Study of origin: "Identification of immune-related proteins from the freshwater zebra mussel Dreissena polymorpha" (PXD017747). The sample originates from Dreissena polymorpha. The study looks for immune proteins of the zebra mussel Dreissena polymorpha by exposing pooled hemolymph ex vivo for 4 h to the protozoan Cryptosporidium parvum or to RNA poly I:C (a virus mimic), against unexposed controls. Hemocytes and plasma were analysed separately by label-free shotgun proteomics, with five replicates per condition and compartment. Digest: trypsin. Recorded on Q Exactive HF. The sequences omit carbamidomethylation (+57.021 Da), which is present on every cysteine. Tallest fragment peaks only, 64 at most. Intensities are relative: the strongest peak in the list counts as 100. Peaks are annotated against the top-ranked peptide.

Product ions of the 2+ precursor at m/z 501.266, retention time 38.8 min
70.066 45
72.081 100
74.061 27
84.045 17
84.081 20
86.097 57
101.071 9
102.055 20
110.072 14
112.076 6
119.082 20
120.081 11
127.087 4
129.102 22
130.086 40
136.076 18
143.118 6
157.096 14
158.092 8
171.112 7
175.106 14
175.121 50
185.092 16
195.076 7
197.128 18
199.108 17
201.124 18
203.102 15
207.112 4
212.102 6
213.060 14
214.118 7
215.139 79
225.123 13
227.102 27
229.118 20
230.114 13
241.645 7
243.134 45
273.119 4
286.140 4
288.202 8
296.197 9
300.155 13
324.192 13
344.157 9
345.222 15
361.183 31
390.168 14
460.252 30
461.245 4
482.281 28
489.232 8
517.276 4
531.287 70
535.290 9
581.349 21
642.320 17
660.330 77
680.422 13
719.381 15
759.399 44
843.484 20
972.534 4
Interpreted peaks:
m/z 72.081: immonium V
m/z 84.045: immonium E-H2O
m/z 86.097: immonium L/I
m/z 102.055: a1+
m/z 143.118: int(AV-CO)
m/z 158.092: y1-NH3+
m/z 171.112: int(AV)
m/z 175.121: y1+
m/z 201.124: int(VE-CO)
m/z 215.139: a2+
m/z 225.123: b2-H2O+
m/z 229.118: int(VE)
m/z 243.134: b2+
m/z 273.119: y2-NH3+
m/z 286.140: int(VAD)
m/z 300.155: int(VEA)
m/z 324.192: b3-H2O+
m/z 344.157: y3-NH3+
m/z 361.183: y3+
m/z 460.252: y4+
m/z 531.287: y5+
m/z 642.320: y6-H2O+
m/z 660.330: y6+
m/z 759.399: y7+
Proposed peptides: {"ELVEAVADR": "99%"}
Formula: C42H72N12O16
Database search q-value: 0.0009
Protein's organism: Dreissena polymorpha
Neutral mass: 1000.517 Da
Residues whose order the peaks leave open: E1-L2, A7-D8
Looks chimeric with: TTTQPEYVVHGLR [z=3] - b2+ 203.102, y2+ 288.202, y3+ 345.222, y4+ 482.281, y5+ 581.349, y6+ 680.422, y7+ 843.484